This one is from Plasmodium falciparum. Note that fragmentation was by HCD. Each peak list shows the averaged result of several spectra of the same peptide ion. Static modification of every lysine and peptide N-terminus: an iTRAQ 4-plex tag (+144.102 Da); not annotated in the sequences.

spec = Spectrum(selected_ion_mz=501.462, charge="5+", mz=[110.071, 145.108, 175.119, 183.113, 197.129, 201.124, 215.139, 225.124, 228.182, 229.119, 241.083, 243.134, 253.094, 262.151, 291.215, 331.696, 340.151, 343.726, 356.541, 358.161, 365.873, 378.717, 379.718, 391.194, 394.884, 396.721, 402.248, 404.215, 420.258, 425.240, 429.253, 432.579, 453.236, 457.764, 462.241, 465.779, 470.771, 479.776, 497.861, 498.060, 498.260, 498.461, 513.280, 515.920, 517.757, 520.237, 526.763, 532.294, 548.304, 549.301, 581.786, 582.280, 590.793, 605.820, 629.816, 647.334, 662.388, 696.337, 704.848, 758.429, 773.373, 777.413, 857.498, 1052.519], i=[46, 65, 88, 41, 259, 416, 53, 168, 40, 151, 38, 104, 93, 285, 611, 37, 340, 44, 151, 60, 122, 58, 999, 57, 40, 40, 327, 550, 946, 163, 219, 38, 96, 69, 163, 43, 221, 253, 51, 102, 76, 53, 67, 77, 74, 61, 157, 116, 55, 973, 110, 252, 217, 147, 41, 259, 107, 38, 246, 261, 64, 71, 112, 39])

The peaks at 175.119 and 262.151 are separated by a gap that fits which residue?
The spacing comes out at 87.032. That corresponds to serine (S), residue mass 87.032.

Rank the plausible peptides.
LRGTADVTHDLQEMKEESR (confidence 0.99)

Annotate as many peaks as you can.
379.72 [b6^2]; 404.22 [b10^3]; 201.12 [internal-VT]; 402.25 [internal-KE]; 262.15 [y2]; 758.43 [b6]; 647.33 [y9^2]; 479.78 [b8^2]; 582.28 [y8-NH3^2]; 704.85 [y10^2]; 470.77 [b8-H2O^2]; 429.25 [b7^2]; 590.79 [y8^2]; 462.24 [y6^2]; 526.76 [y7^2]; 229.12 [internal-DL]; 605.82 [b10^2]; 365.87 [b9^3]; 857.50 [b7]; 581.79 [y8-H2O^2]; 498.06 [parent-NH3^5]; 453.24 [y6-H2O^2]; 253.09 [internal-HD]; 175.12 [y1]; 515.92 [y11^3]; 498.26 [parent-NH3^5+i]; 517.76 [y7-H2O^2]; 145.11 [tag ion]; 773.37 [y11^2]; 520.24 [y4]; 391.19 [y3]; 548.30 [b9^2]; 498.46 [parent-NH3^5+2i]; 497.86 [parent-H2O^5]; 110.07 [immonium H]; 183.11 [internal-VT-H2O]; 396.72 [y5^2]; 1052.52 [y7]; 696.34 [y10-NH3^2]

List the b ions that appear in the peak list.
b6, b7, b8, b9 and b10.

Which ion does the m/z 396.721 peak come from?
It is y5^2 at m/z 396.721: the last 5 residues (KEESR), charge 2+.